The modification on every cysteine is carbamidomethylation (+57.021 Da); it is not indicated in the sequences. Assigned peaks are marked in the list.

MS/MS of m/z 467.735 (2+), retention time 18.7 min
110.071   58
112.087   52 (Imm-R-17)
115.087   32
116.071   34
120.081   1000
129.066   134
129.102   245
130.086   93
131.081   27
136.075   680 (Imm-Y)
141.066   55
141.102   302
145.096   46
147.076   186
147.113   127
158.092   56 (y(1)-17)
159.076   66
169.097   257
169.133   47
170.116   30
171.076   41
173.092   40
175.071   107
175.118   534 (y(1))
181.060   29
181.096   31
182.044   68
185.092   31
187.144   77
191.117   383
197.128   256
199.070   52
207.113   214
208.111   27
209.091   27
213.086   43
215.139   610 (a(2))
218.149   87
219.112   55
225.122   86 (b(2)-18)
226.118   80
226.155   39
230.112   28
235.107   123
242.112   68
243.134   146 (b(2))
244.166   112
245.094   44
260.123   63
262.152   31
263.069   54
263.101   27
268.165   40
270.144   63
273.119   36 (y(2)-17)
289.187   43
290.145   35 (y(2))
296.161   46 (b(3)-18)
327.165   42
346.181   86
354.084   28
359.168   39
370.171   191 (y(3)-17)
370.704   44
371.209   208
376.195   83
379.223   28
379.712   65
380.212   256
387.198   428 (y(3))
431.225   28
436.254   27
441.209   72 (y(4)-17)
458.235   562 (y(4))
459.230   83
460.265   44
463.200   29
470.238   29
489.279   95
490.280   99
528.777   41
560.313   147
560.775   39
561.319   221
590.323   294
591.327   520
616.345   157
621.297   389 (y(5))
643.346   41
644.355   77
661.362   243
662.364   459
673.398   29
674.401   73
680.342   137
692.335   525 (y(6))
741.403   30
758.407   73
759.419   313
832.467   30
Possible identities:
- ELAYAPDR (very high)
Modifications: none | Monoisotopic mass: 933.4556 Da | Cleavages seen: 6 of 7 | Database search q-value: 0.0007 | Precursor neutral mass: 933.455 Da | Residues whose order the peaks leave open: E1-L2

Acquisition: The peptides result from digestion with trypsin. For these measurements the instrument was Q Exactive and fragmentation was done by HCD.